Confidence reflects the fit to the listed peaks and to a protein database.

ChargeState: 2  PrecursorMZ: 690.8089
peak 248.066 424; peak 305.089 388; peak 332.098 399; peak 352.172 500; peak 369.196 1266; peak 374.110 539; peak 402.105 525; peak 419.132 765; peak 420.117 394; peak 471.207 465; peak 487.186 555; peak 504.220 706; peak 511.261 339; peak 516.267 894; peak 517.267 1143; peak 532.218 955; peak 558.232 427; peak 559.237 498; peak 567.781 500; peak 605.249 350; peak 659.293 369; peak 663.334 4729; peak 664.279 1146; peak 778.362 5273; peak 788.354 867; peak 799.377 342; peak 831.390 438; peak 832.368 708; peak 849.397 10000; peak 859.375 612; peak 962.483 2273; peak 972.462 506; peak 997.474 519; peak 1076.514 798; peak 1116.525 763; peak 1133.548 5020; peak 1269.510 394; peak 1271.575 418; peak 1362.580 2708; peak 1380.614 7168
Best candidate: SC[+57.0215]GNLADFFHGR, 0.99
PTMs: carbamidomethylation on C2
Elemental formula: C59H85N19O18S
Matched intensity: 76%
Backbone bonds with an ion: 8 of 11
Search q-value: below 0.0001
Neutral mass: 1379.603 Da
Labelled peaks: b(2) at 248.066; b(3) at 305.089; y(3)-NH3 at 352.172; y(3) at 369.196; b(4)-NH3 at 402.105; b(4) at 419.132; a(5) at 504.220; y(4) at 516.267; b(5) at 532.218; y(5) at 663.334; y(6) at 778.362; y(7)-H2O at 831.390; y(7)-NH3 at 832.368; y(7) at 849.397; y(8) at 962.483; y(9) at 1076.514; y(10)-NH3 at 1116.525; y(10) at 1133.548; p at 1380.614

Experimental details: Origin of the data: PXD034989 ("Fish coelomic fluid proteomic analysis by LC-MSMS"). Protein digestion was performed with trypsin. What were the spectra measured on? timsTOF Pro.